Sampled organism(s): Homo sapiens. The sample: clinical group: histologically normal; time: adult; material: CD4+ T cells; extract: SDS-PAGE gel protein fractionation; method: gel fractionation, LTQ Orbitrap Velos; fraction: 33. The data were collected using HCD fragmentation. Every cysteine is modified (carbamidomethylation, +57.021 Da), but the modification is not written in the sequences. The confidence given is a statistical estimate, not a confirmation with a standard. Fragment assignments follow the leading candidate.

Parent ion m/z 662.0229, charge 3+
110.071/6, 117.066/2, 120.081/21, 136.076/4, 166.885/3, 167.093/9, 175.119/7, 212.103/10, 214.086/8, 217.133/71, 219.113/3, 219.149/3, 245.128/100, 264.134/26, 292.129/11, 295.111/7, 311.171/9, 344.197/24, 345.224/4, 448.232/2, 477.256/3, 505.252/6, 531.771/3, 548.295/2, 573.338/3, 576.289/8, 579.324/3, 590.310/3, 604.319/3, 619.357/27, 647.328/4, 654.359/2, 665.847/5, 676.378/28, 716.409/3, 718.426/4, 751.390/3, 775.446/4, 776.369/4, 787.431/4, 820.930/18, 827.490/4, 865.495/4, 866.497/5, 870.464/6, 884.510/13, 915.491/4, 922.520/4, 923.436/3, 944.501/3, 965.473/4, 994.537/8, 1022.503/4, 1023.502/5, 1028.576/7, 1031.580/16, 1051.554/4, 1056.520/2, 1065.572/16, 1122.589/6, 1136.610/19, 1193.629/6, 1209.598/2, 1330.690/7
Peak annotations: y3 +LRG (345.224), y5 +SF (579.324), y6 +P (676.378), y7 +V (775.446), y8 +F (922.520), y9 +E (1051.554), y10 +A (1122.589), y11 +A (1193.629), y12 +H (1330.690), y12^2 (665.847), y15^2 +PNV (820.930), y16^2 +V (870.464), b2 +PF (245.128), b3 +V (344.197), b6 +PNV (654.359), b10^2 (531.771), b11 +F (1209.598), b9-H2O (915.491), a2 (217.133), int(PN) (212.103), int(VPN) (311.171), int(PNVH) (448.232), imm H (110.071), imm F (120.081)
Putative peptide: PFVPNVHAAEFVPSFLRG
Posterior probability: 99%
Modified residues: none
Molecular formula: C95H138N24O23
Monoisotopic mass: 1983.0367 Da
Error: +5.1 ppm
Explained intensity: 56%
Backbone bonds with an ion: 11 of 17
Protein match: Eukaryotic peptide chain release factor GTP-binding subunit ERF3B (GSPT2, Q8IYD1)
Protein positions: 58-75
Protein's organism: Homo sapiens
Residues the ladder does not order: P1-F2, P4-V6, S14-F15, L16-G18